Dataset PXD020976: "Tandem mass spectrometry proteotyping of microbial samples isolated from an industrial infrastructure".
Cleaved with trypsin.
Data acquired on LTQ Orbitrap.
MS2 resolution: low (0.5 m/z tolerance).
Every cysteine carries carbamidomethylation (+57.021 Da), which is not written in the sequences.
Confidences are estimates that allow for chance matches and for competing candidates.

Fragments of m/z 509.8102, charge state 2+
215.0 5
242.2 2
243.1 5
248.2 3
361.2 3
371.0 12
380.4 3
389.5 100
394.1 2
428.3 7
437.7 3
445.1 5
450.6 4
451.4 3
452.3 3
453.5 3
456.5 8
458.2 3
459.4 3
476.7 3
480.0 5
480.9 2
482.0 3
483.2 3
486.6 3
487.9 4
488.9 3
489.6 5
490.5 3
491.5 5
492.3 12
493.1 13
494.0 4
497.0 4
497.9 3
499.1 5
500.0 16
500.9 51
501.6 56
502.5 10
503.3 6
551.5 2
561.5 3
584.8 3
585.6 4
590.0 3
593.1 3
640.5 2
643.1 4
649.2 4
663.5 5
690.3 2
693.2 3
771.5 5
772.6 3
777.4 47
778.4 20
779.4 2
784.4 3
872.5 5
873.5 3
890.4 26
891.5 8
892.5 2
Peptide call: KLSETVLTK, very high, 98%
Modifications: none; Chemical formula: C45H83N11O15; Calculated mass: 1017.6070 Da; Precursor error: -1.1 ppm; Matched intensity: 59%; Bond coverage: 6 of 8; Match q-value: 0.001; Protein: Transketolase (LEL_09382, A0A168C0V2); Location: 360-368; Neutral mass: 1017.606 Da
Fragment matches: 242.2 is b2+ | 248.2 is y2+ | 361.2 is y3+ | 389.5 is y7++ | 458.2 is b4+ | 500.9 is parent-H2O++ | 501.6 is parent-NH3++ | 690.3 is y6+ | 771.5 is b7+ | 772.6 is b7+ isotope | 777.4 is y7+ | 778.4 is y7+ isotope | 890.4 is y8+ | 891.5 is y8+ isotope